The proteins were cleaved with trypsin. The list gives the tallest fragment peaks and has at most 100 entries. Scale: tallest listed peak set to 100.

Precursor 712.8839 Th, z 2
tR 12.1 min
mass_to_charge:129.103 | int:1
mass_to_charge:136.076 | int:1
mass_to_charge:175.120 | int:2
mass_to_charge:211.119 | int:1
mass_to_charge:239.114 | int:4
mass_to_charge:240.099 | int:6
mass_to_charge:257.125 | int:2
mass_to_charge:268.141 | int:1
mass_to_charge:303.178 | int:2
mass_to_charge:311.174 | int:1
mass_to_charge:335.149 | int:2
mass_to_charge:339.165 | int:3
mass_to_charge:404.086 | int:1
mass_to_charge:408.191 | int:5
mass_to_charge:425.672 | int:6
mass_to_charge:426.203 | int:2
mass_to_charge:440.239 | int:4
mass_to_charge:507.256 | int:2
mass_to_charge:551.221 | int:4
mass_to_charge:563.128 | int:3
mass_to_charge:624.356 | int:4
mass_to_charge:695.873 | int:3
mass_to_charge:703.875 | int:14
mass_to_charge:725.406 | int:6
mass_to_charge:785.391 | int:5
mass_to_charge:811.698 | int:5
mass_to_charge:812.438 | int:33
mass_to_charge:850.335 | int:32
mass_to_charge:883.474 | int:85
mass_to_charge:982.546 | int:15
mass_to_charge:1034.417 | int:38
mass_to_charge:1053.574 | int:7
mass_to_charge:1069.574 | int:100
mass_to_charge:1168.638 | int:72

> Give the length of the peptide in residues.
The peptide has 13 residues.

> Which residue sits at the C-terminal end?
Arginine, R.

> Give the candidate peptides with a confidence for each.
QQVSVASTALHQR (confidence 99%)

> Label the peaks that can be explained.
175.120 = y1, 239.114 = b2-18, 240.099 = b2-17, 257.125 = b2, 303.178 = y2, 339.165 = b3-17, 426.203 = b4-17, 440.239 = y3, 624.356 = y5, 703.875 = precursor-18^2, 725.406 = y6, 812.438 = y7, 883.474 = y8, 982.546 = y9, 1069.574 = y10, 1168.638 = y11

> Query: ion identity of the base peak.
That's y10 at m/z 1069.574, in other words the last 10 residues (SVASTALHQR), charge 1+.

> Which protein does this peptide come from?
Uncharacterized protein (BN1205_083300, B9PTP9, Toxoplasma gondii), residues 636 to 648.

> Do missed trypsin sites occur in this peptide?
No site was missed.

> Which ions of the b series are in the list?
b2.